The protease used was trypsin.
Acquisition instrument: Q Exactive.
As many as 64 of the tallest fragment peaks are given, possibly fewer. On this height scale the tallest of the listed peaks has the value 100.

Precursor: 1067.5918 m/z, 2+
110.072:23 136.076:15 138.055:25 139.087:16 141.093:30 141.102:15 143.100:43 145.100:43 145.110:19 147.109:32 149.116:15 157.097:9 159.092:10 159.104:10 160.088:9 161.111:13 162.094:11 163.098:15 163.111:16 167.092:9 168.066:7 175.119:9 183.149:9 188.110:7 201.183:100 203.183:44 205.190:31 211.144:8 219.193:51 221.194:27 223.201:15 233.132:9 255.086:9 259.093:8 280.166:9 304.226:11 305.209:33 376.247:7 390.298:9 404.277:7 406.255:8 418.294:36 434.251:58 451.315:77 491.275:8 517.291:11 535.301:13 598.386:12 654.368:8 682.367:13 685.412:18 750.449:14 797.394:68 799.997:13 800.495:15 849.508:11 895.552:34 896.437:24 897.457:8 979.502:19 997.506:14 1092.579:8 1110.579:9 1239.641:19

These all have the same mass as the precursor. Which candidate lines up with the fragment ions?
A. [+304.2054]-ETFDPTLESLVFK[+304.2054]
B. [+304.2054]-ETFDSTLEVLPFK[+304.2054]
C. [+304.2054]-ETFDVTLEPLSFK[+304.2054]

C ([+304.2054]-ETFDVTLEPLSFK[+304.2054]). A count of matched b and y ions gives 6 for A, 6 for B and 11 for C.

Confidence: confident
Peak assignments:
305.21  whole tag
406.26  a1
434.25  b1
451.32  y1
517.29  b2-H2O
535.30  b2
598.39  y2
654.37  a3
682.37  b3
685.41  y3
797.39  b4
895.55  y5
979.50  b6-H2O
997.51  b6
1092.58  b7-H2O
1110.58  b7
1239.64  b8